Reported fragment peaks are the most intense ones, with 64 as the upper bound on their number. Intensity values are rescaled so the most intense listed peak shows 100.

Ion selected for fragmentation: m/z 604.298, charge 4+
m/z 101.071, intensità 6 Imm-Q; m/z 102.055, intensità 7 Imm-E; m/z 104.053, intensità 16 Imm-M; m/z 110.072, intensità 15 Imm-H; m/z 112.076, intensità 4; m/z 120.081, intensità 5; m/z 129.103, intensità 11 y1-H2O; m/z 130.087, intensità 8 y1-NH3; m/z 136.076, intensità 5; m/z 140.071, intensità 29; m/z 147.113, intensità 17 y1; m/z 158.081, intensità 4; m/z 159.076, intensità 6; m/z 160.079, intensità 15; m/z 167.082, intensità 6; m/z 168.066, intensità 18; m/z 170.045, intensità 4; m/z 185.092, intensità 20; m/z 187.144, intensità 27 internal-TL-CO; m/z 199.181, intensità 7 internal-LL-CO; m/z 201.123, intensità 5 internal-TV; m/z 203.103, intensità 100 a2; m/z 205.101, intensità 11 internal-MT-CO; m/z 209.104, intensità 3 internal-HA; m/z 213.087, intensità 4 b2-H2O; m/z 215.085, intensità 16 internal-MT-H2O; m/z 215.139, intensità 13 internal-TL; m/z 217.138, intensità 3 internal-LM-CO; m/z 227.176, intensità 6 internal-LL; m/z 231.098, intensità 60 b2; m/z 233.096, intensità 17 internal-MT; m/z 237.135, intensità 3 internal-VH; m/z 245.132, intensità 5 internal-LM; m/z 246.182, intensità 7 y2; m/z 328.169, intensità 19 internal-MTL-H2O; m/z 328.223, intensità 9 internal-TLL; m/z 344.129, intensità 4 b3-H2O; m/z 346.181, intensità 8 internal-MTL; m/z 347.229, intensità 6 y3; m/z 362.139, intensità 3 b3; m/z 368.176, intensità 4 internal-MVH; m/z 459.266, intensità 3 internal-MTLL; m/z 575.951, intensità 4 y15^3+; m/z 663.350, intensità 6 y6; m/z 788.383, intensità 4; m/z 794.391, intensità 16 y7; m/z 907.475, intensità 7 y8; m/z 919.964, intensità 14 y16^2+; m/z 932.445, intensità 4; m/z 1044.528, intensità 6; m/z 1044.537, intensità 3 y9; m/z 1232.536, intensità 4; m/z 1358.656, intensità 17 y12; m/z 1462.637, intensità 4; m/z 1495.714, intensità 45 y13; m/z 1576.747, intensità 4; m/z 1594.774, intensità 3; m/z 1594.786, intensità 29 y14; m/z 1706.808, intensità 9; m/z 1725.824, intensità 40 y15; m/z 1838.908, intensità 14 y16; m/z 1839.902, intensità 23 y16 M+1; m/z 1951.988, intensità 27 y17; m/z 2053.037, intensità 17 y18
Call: TEMTLLMVHAQDHLMNAMTVK - very high
Elemental formula: C102H172N28O31S4 | Share of listed intensity explained: 82% | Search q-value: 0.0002 | From protein: Lichenan-specific phosphotransferase enzyme IIA component (licA, P46319)

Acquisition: The biological source of the sample is Bacillus subtilis subsp. subtilis str. 168. Cleavage enzyme: trypsin. The instrument used was Q Exactive.